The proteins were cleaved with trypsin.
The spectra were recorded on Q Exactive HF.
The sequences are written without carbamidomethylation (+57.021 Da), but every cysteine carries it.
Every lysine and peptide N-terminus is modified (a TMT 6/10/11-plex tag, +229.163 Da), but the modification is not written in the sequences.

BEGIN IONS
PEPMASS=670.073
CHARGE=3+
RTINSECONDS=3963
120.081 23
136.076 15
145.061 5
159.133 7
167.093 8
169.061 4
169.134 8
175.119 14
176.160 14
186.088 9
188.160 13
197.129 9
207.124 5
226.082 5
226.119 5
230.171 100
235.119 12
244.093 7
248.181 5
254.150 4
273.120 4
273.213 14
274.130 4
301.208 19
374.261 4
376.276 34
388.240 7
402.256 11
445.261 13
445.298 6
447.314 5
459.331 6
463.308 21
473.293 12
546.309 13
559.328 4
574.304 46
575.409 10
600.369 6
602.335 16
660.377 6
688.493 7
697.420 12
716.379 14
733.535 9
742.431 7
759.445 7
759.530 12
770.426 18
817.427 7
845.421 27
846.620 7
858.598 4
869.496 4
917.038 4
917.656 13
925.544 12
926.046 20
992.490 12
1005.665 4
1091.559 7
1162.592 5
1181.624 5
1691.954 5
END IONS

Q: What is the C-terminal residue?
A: K, lysine.

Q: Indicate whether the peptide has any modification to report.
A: No.

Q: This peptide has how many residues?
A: Residue count: 12.

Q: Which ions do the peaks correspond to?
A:
376.276 y1 +K
733.535 y2 +K
846.620 y3 +L
917.656 y4 +A
459.331 y4²⁺
301.208 b1 +A
402.256 b2 +T
473.293 b3 +A
602.335 b4 +E
716.379 b5 +N
845.421 b6 +E
992.490 b7 +F
1091.559 b8 +V
1162.592 b9 +A
273.213 a1
374.261 a2
445.298 a3
817.427 a6
120.081 immonium F
230.171 tag ion

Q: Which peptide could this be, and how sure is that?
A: {"ATAENEFVALKK": "very strong"}

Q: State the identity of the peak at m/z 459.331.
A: Peak m/z 459.331 -> y4²⁺: the last 4 residues (ALKK), charge 2+.

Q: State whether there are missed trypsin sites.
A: The peptide has 1, after K11.

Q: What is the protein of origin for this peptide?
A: Keratin, type II cuticular Hb1 (Krt81, Q9ERE2), residues 202 to 213 (not unique: other genes encoding it, 2).

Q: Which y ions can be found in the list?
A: y1, y2, y3 and y4.